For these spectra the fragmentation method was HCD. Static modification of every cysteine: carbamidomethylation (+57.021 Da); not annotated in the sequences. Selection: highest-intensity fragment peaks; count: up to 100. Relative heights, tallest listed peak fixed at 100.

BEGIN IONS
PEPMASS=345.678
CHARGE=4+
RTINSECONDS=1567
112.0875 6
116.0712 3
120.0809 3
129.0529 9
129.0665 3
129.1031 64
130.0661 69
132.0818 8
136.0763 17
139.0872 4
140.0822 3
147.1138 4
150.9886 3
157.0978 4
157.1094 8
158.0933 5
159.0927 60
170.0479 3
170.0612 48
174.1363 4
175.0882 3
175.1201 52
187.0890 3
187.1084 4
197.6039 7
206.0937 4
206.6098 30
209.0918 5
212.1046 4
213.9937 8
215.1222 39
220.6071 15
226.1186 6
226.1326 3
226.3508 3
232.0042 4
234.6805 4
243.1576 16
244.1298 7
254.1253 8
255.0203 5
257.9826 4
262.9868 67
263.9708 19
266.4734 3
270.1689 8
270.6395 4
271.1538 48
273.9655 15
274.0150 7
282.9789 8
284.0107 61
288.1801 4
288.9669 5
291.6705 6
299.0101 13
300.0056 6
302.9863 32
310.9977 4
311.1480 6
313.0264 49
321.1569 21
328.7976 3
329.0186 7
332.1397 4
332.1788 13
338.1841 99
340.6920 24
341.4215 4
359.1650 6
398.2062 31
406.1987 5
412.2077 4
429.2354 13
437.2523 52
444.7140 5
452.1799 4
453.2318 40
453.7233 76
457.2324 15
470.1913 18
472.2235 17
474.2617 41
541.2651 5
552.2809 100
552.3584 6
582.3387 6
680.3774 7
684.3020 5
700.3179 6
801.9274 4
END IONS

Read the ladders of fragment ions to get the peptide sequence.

Precursor neutral mass is 1378.683 Da (m/z 345.678, charge state 4+).

From the C-terminus, the y series, with water plus one proton (19.018) as its origin:
y1 175.1201: +156.1023 = R
y2 338.1841: +163.0640 = Y
y3 437.2523: +99.0682 = V
y4 552.2809: +115.0286 = D
y5 680.3774: +128.0965 = K
Last y -> MH+ (whole peptide): 699.31 = a stretch that the mass alone does not identify

b series read N-terminus first; origin at a proton (1.007):
b2 271.1538: +270.1465 = a gap (could be N + R, in either order)
b3 457.2324: +186.0786 = W
b5 700.3179: +243.0855 = a gap (could be D + Q, or E + N, or G + W, in either order)

Sequence with mass gaps: (270.1465 Da)W(243.0855 Da)KDVYR.

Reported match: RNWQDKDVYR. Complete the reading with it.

- RN: calculated 270.144, observed 270.1465
- QD: calculated 243.086, observed 243.0855
The whole peptide comes to 1378.674 Da, against 1378.683 measured.

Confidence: 0.99
Explained peaks: [(112.0875, "imm R-NH3"), (136.0763, "imm Y"), (157.1094, "y1-H2O"), (158.0933, "y1-NH3"), (159.0927, "imm W"), (175.1201, "y1"), (220.6071, "b3-NH3^2+"), (243.1576, "a2"), (244.1298, "int. DK"), (254.1253, "b2-NH3"), (271.1538, "b2"), (321.1569, "y2-NH3"), (332.1788, "y5-NH3^2+"), (338.1841, "y2"), (340.6920, "y5^2+"), (341.4215, "prec-NH3^4+"), (398.2062, "y6^2+"), (406.1987, "b6-NH3^2+"), (429.2354, "a3"), (437.2523, "y3"), (453.2318, "y7-H2O^2+"), (453.7233, "y7-NH3^2+"), (457.2324, "b3"), (472.2235, "b7^2+"), (552.2809, "y4"), (680.3774, "y5"), (700.3179, "b5")]